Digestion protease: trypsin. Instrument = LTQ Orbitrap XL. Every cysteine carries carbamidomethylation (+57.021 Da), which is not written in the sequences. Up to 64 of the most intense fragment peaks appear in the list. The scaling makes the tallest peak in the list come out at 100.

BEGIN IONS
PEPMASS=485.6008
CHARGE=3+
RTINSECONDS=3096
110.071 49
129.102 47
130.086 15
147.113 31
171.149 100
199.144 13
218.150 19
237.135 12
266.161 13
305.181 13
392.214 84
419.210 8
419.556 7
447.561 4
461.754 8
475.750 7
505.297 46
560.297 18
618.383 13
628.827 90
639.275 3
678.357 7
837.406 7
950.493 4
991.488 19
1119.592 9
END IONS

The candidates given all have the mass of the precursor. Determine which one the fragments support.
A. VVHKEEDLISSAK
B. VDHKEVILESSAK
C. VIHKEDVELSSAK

It's A: VVHKEEDLISSAK. Match counts for b and y ions: 16 for A, 5 for B and 8 for C.

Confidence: 99%
Matched peaks:
* 110.071 = imm. H
* 129.102 = y1-H2O
* 130.086 = y1-NH3
* 147.113 = y1
* 171.149 = a2
* 199.144 = b2
* 218.150 = y2
* 237.135 = internal-VH
* 266.161 = internal-HK
* 305.181 = y3
* 392.214 = y4
* 419.210 = b7++
* 419.556 = y11+++
* 475.750 = b8++
* 505.297 = y5
* 560.297 = y10++
* 618.383 = y6
* 628.827 = y11++
* 678.357 = y12++
* 837.406 = b7
* 950.493 = b8
* 991.488 = y9
* 1119.592 = y10